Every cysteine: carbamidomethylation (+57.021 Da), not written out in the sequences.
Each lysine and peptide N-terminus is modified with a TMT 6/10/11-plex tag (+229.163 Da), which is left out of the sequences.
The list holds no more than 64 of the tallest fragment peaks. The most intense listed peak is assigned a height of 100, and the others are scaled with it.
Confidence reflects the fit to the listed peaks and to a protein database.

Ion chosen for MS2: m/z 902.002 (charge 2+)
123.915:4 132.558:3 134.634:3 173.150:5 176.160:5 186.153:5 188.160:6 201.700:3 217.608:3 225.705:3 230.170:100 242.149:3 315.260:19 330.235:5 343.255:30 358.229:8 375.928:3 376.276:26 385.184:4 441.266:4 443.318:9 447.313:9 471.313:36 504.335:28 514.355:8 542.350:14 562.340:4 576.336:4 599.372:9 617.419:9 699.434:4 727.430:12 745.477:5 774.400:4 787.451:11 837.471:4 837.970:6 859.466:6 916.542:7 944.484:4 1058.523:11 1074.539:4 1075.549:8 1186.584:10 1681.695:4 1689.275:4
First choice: IQAGQCGNQIGAK
Confidence: tentative
Alternatives: LQAGQCGNQIGAK (tentative)
Precursor neutral mass: 1801.989 Da
Identified fragments, assuming the first:
230.170: whole tag
471.313: b2
343.255: b1
504.335: y3
376.276: y1
315.260: a1
542.350: b3
727.430: b5
1058.523: b8
1186.584: b9
599.372: b4
617.419: y4
447.313: y2
443.318: a2
514.355: a3
916.542: y7
745.477: y5
385.184: int QAGQ
699.434: a5
944.484: b7
242.149: int QI

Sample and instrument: The sample comes from Mus musculus. Proteolysis: trypsin. MS/MS acquired on Orbitrap Fusion Lumos.